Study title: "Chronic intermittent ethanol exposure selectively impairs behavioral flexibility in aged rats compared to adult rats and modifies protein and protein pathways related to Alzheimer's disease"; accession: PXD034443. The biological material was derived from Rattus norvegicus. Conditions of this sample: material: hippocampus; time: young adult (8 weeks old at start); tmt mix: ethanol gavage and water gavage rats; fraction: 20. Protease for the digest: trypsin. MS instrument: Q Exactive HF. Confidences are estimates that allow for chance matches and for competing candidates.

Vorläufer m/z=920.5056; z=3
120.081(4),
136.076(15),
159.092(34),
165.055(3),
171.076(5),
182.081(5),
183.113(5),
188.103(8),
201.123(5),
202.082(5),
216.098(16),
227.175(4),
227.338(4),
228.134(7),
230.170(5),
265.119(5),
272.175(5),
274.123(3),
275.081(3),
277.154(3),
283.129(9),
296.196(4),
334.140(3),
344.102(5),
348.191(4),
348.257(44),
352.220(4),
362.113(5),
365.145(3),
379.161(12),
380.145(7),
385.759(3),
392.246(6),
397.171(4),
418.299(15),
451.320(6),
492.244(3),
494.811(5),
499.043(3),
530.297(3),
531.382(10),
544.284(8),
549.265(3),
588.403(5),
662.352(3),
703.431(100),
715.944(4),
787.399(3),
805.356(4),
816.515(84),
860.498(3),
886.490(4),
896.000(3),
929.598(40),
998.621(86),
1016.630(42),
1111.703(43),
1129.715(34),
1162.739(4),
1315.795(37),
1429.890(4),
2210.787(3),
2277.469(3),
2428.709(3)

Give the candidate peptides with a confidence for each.
(tmtpro)-LLGDIISLWLC(cam)NSLAYLINTY, near certain

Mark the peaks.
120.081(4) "unknown",
136.076(15) "imm Y",
159.092(34) "imm W",
165.055(3) "unknown",
171.076(5) "unknown",
182.081(5) "y1",
183.113(5) "int(IS-18)",
188.103(8) "int(NT-28)",
201.123(5) "int(IS)",
202.082(5) "int(NS)",
216.098(16) "int(NT)",
227.175(4) "int(II)",
227.338(4) "unknown",
228.134(7) "int(IN)",
230.170(5) "unknown",
265.119(5) "y2-18",
272.175(5) "unknown",
274.123(3) "int(LC(cam))",
275.081(3) "int(C(cam)N)",
277.154(3) "int(YL)",
283.129(9) "y2",
296.196(4) "unknown",
334.140(3) "unknown",
344.102(5) "int(C(cam)NS-18)",
348.191(4) "int(LAY)",
348.257(44) "unknown",
352.220(4) "unknown",
362.113(5) "int(C(cam)NS)",
365.145(3) "unknown",
379.161(12) "y3-18",
380.145(7) "y3-17",
385.759(3) "unknown",
392.246(6) "unknown",
397.171(4) "y3",
418.299(15) "b1",
451.320(6) "unknown",
492.244(3) "y4-18",
494.811(5) "unknown",
499.043(3) "unknown",
530.297(3) "unknown",
531.382(10) "b2",
544.284(8) "unknown",
549.265(3) "unknown",
588.403(5) "b3",
662.352(3) "unknown",
703.431(100) "b4",
715.944(4) "unknown",
787.399(3) "unknown",
805.356(4) "unknown",
816.515(84) "b5",
860.498(3) "unknown",
886.490(4) "unknown",
896.000(3) "unknown",
929.598(40) "b6",
998.621(86) "b7-18",
1016.630(42) "b7",
1111.703(43) "b8-18",
1129.715(34) "b8",
1162.739(4) "unknown",
1315.795(37) "b9",
1429.890(4) "unknown",
2210.787(3) "unknown",
2277.469(3) "unknown",
2428.709(3) "unknown"

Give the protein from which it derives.
Mitochondrial carrier 2 (Mtch2, A0A8I6AK45), residues 304 to 324.

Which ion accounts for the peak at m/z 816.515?
m/z 816.515 is due to b5, that is, the first 5 residues (LLGDI), charge 1+.